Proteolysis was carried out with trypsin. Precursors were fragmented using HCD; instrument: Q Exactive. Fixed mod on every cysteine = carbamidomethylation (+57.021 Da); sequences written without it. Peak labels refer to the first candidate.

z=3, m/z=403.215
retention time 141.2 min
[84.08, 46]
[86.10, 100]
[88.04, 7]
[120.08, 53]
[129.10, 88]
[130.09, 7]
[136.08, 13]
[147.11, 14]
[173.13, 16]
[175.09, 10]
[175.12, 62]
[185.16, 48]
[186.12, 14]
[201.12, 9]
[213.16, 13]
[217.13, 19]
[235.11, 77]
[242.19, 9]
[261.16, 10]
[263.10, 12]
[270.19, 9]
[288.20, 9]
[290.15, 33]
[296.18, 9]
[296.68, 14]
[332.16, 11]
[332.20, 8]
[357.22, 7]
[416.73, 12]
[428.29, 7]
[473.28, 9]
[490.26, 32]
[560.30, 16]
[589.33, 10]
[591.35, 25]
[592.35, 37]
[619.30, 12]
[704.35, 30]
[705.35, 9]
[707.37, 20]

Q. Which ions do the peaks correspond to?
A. 175.12 y1 +R; 290.15 y2 +D; 490.26 y4 +SI; 589.33 y5 +V; 704.35 y6 +D; 416.73 y7++ +K; 473.28 y8++ +L; 263.10 b2 +DF; 619.30 b5 +LKD; 88.04 a1; 235.11 a2; 173.13 int SI-CO; 201.12 int SI; 242.19 int LK; 84.08 imm. K-NH3; 86.10 imm. L/I; 120.08 imm. F

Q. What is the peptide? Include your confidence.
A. DFLKDVSIDR (prob. 99%)

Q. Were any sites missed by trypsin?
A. The sequence shows 1: after K4.

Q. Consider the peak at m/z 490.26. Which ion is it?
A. The peak at m/z 490.26 belongs to y4, i.e. the last 4 residues (SIDR), charge 1+.